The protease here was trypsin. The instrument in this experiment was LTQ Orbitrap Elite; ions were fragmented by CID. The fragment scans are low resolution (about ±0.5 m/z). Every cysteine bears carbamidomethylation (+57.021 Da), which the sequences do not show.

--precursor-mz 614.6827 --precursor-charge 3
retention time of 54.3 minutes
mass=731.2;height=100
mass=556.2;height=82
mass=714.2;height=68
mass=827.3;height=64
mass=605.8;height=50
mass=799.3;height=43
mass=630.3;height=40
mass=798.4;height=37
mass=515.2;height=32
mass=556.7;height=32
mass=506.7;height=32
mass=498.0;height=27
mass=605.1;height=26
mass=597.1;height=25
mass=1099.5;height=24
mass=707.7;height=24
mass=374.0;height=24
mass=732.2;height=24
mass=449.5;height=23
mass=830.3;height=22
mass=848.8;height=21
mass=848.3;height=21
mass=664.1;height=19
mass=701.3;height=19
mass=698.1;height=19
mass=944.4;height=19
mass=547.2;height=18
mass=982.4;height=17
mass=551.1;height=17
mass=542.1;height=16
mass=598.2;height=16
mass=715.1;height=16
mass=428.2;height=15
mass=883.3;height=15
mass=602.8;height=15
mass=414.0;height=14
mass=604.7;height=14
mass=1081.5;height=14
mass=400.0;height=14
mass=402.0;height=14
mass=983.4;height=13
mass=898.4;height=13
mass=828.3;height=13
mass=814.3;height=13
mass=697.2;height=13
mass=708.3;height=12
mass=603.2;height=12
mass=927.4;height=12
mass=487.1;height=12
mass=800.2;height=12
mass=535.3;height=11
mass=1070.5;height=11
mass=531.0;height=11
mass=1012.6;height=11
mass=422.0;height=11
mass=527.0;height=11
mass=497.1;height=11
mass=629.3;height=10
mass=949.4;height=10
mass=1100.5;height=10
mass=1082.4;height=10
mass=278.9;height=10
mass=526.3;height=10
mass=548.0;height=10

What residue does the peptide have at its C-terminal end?
Lysine (K)

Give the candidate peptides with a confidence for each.
1. KGGATTIAVVNVTDSPLAK | very high

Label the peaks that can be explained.
mz,ion
731.2,y7+
556.2,b12++
714.2,y14++
799.3,b9+
630.3,y6+
515.2,y5+
506.7,b11++
707.7,b15++
732.2,y7+ 13C
830.3,y8+
848.3,b18++ or y18-H2O++
664.1,b14++ or y13++
944.4,y9+
428.2,y4+
400.0,b9++
898.4,b10+
927.4,y9-NH3+

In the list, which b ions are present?
b9, b10, b11, b12 and b15.

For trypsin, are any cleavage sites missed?
Missed sites: 1, after K1.

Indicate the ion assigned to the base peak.
The peak at m/z 731.2 comes from y7+, that is, the last 7 residues (TDSPLAK), charge 1+.